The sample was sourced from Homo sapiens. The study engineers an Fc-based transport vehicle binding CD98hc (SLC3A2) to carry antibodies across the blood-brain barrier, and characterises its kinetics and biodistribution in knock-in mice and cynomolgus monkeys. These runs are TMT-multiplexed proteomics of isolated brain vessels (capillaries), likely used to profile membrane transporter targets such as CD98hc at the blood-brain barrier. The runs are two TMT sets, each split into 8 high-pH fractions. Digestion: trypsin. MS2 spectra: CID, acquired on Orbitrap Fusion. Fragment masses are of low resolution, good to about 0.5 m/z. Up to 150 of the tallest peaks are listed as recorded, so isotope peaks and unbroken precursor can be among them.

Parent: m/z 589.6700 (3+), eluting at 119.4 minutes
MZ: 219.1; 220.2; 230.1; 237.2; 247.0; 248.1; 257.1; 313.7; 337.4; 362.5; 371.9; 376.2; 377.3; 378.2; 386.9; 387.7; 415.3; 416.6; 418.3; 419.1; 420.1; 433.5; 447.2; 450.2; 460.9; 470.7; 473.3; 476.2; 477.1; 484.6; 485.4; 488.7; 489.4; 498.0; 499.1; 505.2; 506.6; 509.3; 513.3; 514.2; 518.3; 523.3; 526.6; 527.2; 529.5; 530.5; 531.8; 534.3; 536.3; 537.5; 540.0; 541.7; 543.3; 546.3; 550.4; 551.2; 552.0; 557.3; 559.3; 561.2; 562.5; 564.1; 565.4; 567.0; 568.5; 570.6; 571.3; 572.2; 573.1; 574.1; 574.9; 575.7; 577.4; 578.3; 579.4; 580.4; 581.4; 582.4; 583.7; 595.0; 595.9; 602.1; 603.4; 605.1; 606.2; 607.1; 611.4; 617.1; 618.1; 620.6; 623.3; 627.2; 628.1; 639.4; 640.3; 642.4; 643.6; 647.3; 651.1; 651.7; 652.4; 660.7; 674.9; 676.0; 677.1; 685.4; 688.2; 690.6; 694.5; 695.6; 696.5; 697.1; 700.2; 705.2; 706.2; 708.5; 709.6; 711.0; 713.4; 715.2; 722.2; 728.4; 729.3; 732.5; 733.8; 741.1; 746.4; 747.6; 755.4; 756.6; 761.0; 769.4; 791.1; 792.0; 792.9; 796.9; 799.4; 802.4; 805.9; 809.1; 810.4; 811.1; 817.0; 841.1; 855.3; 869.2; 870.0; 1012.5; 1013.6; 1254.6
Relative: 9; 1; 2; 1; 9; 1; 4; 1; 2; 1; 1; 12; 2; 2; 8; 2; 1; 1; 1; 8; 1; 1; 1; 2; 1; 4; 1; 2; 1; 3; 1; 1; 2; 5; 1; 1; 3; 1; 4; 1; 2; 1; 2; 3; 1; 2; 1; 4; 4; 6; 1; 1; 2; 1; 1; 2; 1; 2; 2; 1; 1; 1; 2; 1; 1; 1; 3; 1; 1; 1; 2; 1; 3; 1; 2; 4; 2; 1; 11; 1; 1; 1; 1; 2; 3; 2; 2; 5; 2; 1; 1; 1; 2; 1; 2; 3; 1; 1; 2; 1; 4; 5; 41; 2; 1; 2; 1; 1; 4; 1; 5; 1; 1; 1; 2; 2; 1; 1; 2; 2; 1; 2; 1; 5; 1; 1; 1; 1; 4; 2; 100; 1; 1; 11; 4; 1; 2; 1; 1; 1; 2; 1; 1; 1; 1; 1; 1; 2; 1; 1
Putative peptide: FVGDPALVLNDIHK(+229.16)
Assignment confidence: 99%
Chemical formula: C79[13C]4H132N19[15N]O22; Theoretical neutral mass: 1765.9930 Da; Error: -2.7 ppm; Cleavages seen: 8 of 13; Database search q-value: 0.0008; From protein: Dystroglycan 1 (DAG1, Q14118); Organism: Homo sapiens; Observed mass: 1765.988 Da; Residues whose order the peaks leave open: P5-L7, V8-D11
Interpreted peaks: 219.1 a2, 247.0 b2, 257.1 y2^2+, 376.2 y1, 377.3 y1 isotope, 419.1 b4, 420.1 b4 isotope, 513.3 y2, 514.2 y2 isotope, 534.3 y7^2+, 571.3 b11^2+, 583.7 precursor-H2O^3+, 674.9 y10^2+, 696.5 b13^2+, 732.5 y11^2+, 761.0 y12^2+, 810.4 y13^2+